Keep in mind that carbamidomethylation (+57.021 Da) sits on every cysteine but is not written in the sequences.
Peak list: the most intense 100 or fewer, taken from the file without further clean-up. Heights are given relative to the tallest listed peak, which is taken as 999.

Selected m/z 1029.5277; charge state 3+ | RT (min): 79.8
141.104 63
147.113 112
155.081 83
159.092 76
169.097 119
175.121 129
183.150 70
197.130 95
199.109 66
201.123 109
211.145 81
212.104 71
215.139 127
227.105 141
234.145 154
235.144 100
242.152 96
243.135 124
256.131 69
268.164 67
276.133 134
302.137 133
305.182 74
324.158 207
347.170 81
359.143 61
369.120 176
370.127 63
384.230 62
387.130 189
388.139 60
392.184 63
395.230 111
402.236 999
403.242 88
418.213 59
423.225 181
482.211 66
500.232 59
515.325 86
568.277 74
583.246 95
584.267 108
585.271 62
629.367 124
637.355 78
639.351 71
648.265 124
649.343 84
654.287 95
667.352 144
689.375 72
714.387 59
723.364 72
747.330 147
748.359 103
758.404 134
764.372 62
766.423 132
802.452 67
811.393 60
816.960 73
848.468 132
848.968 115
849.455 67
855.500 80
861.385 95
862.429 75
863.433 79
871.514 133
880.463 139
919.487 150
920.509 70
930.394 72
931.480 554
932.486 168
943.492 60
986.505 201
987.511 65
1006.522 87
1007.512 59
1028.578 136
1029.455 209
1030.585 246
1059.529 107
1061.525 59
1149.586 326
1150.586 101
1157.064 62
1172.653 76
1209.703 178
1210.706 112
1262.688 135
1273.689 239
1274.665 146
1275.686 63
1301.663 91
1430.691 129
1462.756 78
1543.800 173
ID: ELFQCPELLFNPPEVPGLSPVGLSTM[Oxidation]AK
Probability correct: 0.90
Alternative assignments: nothing close
Monoisotopic mass: 3085.5504 Da
Backbone bonds with an ion: 8 of 27
Organism: Homo sapiens
Assignments: y1 = 147.11; y2-NH3 = 201.12; a2 = 215.14; b2 = 243.14; y4-CH4SO = 402.24; y4-CH4SO iso1 = 403.24; y13(2+) = 637.36; y7 = 723.36; y17(2+) = 848.47; y17(2+) iso1 = 848.97; y9-CH4SO = 855.50; y9 = 919.49; y27(3+) = 986.51; y10 = 1006.52; y13 = 1273.69

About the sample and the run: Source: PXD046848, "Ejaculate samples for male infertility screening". Sample origin: Homo sapiens. The sample: material: spermatozoa; clinical group: healthy normozoospermic fertile. Cleaved with trypsin. The mass spectrometer used for acquisition was Q Exactive HF.